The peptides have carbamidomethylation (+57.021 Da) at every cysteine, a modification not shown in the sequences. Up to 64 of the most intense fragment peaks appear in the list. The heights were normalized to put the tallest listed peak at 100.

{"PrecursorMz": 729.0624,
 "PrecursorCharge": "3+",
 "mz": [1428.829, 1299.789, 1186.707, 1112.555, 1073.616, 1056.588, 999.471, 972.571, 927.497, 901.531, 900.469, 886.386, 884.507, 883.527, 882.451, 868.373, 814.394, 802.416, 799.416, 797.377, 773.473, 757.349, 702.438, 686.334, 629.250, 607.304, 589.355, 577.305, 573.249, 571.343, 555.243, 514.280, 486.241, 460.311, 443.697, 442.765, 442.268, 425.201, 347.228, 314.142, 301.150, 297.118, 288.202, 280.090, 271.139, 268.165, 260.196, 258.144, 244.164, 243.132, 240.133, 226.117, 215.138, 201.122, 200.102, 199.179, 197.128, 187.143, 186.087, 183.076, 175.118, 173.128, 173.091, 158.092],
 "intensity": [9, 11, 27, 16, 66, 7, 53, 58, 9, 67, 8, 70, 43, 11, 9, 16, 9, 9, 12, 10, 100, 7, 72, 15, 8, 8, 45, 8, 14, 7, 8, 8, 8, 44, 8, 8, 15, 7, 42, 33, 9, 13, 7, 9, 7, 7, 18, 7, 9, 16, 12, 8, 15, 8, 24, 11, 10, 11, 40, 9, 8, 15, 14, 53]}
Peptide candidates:
1. NAQGEEKEILTAQALELSLK	0.99
PTMs: none
Explained intensity: 84%
Neutral mass: 2184.165 Da
Order taken from the database: N1-A2, G4-E6, L19-K20
What each peak is:
260.196,y2
347.228,y3
460.311,y4
589.355,y5
702.438,y6
773.473,y7
901.531,y8
972.571,y9
1073.616,y10
1186.707,y11
1299.789,y12
1428.829,y13
186.087,b2
314.142,b3
629.250,b6
757.349,b7
886.386,b8
443.697,b8(2+)
999.471,b9
1112.555,b10
607.304,b11(2+)
571.343,y5-H2O
883.527,y8-H2O
884.507,y8-NH3
442.268,y8-H2O(2+)
1056.588,y10-NH3
297.118,b3-NH3
868.373,b8-H2O
158.092,a2
173.091,int TA
173.128,int LS-CO
187.143,int LT-CO
197.128,int LT-H2O
200.102,int AQ
201.122,int LS
215.138,int LT
240.133,int EK-H2O
243.132,int EI
258.144,int EK
271.139,int AQA
301.150,int TAQ

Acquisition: Protease used: trypsin.